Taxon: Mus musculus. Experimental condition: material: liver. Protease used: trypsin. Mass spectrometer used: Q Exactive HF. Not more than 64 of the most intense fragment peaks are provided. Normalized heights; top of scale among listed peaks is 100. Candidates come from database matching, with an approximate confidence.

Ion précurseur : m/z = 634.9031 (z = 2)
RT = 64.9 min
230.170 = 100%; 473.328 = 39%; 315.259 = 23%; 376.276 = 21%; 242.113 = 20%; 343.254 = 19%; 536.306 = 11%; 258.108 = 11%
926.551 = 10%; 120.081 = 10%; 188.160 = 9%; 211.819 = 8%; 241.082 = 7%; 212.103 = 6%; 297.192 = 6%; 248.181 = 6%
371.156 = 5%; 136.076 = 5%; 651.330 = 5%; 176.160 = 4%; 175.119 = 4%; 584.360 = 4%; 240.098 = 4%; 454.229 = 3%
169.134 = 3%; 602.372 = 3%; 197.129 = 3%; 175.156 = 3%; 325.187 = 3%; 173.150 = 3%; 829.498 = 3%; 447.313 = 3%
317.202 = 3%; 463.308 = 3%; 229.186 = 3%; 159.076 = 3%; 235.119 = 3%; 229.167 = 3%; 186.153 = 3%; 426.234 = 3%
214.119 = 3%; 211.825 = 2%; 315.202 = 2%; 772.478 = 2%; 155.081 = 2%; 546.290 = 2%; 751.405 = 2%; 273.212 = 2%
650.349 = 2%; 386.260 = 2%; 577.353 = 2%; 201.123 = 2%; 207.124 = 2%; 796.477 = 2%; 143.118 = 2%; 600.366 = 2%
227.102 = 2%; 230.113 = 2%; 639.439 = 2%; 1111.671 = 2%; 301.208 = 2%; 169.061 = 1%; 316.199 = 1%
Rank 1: (tmt)-LPGGLEPK(tmt)
Est. probability: 0.99
Formula: C53[13C]8H103N11[15N]2O15 | Theoretical neutral mass: 1267.7906 Da | Mass error: +0.8 ppm | Share of listed intensity explained: 56% | Source protein: Insulin-like growth factor-binding protein 4 (Igfbp4, P47879) | Measured neutral mass: 1267.792 Da
Annotation: 376.276 -> y1, 473.328 -> y2, 602.372 -> y3, 772.478 -> y5, 829.498 -> y6, 926.551 -> y7, 343.254 -> b1, 796.477 -> b6, 584.360 -> y3-H2O, 315.259 -> a1, 212.103 -> internal PGG, 325.187 -> internal PGGL, 454.229 -> internal PGGLE, 230.170 -> intact tag